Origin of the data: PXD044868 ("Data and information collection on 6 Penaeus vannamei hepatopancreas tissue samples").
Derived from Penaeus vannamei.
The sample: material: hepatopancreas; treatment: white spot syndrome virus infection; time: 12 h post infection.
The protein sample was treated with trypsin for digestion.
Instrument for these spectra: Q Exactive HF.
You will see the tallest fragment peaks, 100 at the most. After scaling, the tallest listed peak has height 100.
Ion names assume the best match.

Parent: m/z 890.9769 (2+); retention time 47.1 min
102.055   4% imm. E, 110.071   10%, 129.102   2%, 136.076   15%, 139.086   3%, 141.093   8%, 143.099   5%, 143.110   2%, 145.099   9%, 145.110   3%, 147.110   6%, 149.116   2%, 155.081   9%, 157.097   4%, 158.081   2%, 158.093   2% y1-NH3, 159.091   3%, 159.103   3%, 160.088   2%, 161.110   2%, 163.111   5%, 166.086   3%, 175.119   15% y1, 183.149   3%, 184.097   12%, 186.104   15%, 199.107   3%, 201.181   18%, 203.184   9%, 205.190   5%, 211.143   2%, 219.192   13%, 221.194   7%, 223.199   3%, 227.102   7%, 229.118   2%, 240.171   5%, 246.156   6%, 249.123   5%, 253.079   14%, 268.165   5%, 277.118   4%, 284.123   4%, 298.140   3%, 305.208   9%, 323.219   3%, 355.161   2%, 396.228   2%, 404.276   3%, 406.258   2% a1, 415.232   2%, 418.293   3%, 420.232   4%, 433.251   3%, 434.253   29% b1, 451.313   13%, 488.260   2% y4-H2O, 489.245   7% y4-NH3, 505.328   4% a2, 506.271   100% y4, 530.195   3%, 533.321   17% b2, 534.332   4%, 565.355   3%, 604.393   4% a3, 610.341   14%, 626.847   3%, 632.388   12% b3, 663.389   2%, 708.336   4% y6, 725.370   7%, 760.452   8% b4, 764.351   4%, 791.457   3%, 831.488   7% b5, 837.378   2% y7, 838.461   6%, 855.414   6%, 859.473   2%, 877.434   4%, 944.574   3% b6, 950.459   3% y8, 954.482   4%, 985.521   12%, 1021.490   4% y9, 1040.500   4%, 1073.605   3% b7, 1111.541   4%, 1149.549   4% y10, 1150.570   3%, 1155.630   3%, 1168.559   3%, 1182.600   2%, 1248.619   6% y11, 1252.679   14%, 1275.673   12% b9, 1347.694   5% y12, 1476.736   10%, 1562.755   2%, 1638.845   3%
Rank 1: [iTRAQ8plex]-EVVQALESDPSFR (0.99)
Modifications: an iTRAQ 8-plex tag on the N-terminus
Chemical formula: C71[13C]7H125N20[15N]O26
Precursor error: +4.6 ppm
From protein: NUCB1-like N-terminal domain-containing protein (C7M84_011157, A0A423T225)
Species: Penaeus vannamei
Observed mass: 1779.939 Da
Order not fixed by the main ion series: S8-D9, P10-F12